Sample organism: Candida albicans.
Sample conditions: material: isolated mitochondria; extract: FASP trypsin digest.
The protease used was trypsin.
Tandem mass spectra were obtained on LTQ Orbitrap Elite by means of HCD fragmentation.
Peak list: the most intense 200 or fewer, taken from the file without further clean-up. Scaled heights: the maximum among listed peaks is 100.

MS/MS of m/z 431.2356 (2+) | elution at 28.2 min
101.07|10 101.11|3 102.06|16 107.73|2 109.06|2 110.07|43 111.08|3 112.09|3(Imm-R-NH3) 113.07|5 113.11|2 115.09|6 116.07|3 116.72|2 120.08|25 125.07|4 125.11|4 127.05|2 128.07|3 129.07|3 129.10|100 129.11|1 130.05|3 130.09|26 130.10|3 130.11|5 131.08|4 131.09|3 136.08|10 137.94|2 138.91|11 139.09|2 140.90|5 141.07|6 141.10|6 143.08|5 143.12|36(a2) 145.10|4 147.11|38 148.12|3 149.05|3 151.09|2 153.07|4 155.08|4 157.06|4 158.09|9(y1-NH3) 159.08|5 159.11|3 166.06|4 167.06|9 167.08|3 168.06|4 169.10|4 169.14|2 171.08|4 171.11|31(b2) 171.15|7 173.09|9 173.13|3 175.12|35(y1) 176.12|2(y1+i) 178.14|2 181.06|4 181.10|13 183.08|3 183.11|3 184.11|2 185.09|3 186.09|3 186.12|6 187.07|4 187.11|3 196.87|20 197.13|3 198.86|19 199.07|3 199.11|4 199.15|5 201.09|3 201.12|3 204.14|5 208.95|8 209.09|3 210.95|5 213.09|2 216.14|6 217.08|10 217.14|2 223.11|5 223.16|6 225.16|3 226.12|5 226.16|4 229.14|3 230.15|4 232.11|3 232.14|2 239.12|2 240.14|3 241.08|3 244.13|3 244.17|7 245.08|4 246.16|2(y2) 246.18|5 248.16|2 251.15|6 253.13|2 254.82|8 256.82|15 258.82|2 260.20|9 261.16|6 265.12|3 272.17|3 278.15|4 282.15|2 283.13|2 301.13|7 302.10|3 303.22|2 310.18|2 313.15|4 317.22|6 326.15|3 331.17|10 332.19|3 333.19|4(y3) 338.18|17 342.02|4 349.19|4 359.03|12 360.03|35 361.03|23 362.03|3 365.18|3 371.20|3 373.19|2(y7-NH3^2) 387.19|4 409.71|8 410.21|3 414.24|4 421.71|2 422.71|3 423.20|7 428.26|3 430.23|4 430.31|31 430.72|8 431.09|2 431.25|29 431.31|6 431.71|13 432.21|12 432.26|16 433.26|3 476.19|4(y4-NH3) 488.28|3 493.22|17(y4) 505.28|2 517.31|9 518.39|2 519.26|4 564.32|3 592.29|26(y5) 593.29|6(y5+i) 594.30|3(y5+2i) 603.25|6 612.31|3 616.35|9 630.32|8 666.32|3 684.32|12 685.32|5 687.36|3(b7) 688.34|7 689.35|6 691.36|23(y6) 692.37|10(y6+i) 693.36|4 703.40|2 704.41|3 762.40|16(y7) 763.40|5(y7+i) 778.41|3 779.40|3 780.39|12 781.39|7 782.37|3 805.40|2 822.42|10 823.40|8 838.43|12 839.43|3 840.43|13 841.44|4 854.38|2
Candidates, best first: {"VAVVC[Carbamidomethyl]SAR": "99%"}
Modifications: carbamidomethylation on C5 | Molecular formula: C35H64N12O11S | Matched intensity: 17% | Taxon: Candida albicans | Precursor neutral mass: 860.457 Da